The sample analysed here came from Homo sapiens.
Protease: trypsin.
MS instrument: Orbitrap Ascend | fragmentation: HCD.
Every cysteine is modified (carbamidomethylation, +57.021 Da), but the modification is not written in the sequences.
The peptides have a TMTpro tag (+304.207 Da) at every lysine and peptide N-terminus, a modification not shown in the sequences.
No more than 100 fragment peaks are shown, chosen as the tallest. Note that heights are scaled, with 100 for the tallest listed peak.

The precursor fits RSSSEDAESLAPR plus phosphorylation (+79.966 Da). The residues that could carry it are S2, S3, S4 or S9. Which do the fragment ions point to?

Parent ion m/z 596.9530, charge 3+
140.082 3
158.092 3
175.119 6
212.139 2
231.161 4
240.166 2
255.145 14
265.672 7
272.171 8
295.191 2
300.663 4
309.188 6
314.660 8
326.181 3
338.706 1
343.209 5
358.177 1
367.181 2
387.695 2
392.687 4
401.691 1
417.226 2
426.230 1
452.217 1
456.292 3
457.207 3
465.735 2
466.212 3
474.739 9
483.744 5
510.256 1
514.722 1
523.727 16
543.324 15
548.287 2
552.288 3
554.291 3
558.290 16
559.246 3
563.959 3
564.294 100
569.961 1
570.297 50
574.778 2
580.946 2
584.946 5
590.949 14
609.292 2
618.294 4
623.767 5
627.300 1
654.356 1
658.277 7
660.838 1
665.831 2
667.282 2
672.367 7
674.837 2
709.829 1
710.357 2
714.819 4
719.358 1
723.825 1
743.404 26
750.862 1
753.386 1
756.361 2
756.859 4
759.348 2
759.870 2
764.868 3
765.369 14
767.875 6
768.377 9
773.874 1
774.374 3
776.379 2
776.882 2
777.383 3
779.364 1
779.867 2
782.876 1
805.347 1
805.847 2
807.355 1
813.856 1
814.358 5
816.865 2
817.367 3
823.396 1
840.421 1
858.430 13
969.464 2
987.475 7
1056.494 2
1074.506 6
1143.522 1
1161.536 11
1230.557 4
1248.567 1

S2 fits b2(2+) at 314.660 and y11 at 1161.536; the alternative, S3, fails to. When tested against b2(2+) at 314.660, y10 at 1074.506 and y11 at 1161.536, the placement at S2 holds and the placement at S4 does not. The signal assigned to b6(2+) at 523.727, y5 at 543.324 and y7 at 743.404 is compatible with S2 and not with S9. The site is S2: RS[Phospho]SSEDAESLAPR.

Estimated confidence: near certain
Annotation: 175.12 y1, 272.17 y2, 343.21 y3, 456.29 y4, 543.32 y5, 672.37 y6, 743.40 y7, 858.43 y8, 987.48 y9, 1074.51 y10, 1161.54 y11, 231.16 b1(2+), 314.66 b2(2+), 358.18 b3(2+), 401.69 b4(2+), 466.21 b5(2+), 523.73 b6(2+), 559.25 b7(2+), 623.77 b8(2+), 667.28 b9(2+), 723.83 b10(2+), 759.35 b11(2+), 158.09 y1-17, 255.15 y2-17, 326.18 y3-17, 654.36 y6-18, 840.42 y8-18, 969.46 y9-18, 1056.49 y10-18, 1143.52 y11-18, 1230.56 y12-98, 265.67 b2-98(2+), 309.19 b3-98(2+), 392.69 b4-18(2+), 417.23 b5-98(2+), 457.21 b5-18(2+), 474.74 b6-98(2+), 514.72 b6-18(2+), 510.26 b7-98(2+), 574.78 b8-98(2+), 618.29 b9-98(2+), 658.28 b9-18(2+), 674.84 b10-98(2+), 714.82 b10-18(2+), 710.36 b11-98(2+), 564.29 precursor-98(3+), 590.95 precursor-18(3+)